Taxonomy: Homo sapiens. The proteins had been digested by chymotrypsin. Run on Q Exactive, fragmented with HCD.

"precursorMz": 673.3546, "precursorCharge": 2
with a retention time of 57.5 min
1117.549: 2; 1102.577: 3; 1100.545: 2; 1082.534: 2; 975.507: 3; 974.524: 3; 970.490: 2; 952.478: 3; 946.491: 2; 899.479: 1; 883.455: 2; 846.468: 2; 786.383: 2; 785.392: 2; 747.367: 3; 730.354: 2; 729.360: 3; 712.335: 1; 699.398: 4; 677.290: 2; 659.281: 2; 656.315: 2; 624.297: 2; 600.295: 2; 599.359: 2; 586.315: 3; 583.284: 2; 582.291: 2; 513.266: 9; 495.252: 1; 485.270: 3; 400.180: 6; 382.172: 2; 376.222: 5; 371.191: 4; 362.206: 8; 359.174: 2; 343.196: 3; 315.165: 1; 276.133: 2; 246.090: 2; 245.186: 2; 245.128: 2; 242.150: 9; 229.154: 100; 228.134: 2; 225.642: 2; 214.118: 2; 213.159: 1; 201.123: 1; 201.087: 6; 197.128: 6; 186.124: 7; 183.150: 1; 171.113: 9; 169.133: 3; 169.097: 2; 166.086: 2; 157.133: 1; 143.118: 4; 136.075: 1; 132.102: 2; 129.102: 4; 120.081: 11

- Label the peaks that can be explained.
  132.102 (y1 +L), 229.154 (y2 +P), 376.222 (y3 +F), 975.507 (y9), 171.113 (b2 +GL), 242.150 (b3 +A), 371.191 (b4 +E), 656.315 (b7 +PST), 883.455 (b9 +NI), 970.490 (b10 +S), 1117.549 (b11 +F), 952.478 (b10-H2O), 143.118 (a2), 343.196 (a4), 201.087 (int(AE)), 201.123 (int(IS)), 228.134 (int(NI)), 245.128 (int(FP)), 315.165 (int(NIS)), 400.180 (int(PSTN)), 513.266 (int(PSTNI)), 600.295 (int(PSTNIS)), 120.081 (Imm-F)

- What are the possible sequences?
  - GLAEPSTNISFPL (confidence 0.99)

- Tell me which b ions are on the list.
  b2, b3, b4, b7, b9, b10 and b11.

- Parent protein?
  Leucine-rich PPR motif-containing protein, mitochondrial (LRPPRC, P42704), residues 816 to 828.

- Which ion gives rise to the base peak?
  The peak at m/z 229.154 is assigned to y2, which represents the last 2 residues (PL), charge 1+.